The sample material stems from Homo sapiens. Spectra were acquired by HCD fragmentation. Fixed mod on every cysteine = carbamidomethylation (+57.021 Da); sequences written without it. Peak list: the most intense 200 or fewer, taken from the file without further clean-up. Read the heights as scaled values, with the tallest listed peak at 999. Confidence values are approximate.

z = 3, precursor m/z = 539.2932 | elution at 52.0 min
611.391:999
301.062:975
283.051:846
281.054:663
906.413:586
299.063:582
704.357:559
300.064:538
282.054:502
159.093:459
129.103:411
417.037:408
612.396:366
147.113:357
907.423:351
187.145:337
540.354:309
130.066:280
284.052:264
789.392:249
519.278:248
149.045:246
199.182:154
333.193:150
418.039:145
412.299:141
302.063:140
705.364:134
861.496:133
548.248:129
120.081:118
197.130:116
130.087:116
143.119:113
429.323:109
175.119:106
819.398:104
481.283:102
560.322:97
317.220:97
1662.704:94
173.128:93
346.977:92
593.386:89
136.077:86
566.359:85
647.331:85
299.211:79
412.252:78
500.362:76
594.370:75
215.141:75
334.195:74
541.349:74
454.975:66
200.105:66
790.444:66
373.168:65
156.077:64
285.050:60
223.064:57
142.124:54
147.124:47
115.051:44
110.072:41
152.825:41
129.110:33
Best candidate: KAVLQAVSDGQWWK
Assignment confidence: 0.99
Also possible: none found
Modified residues: none | Precursor error: +3.7 ppm | Share of listed intensity explained: 37% | Bond coverage: 10 of 13 | Protein's organism: Homo sapiens | Neutral mass: 1614.858 Da | Order not fixed by the main ion series: K1-V3, Q5-A6
Labelled peaks:
129.103 y1-H2O
130.087 y1-NH3
147.113 y1
159.093 immonium W
299.211 b3
333.193 y2
334.195 y2 13C
412.299 b4
519.278 y3
593.386 b6-H2O
594.370 b6-NH3
611.391 b6
612.396 b6 13C
647.331 y4
704.357 y5
705.364 y5 13C
819.398 y6
906.413 y7
907.423 y7 13C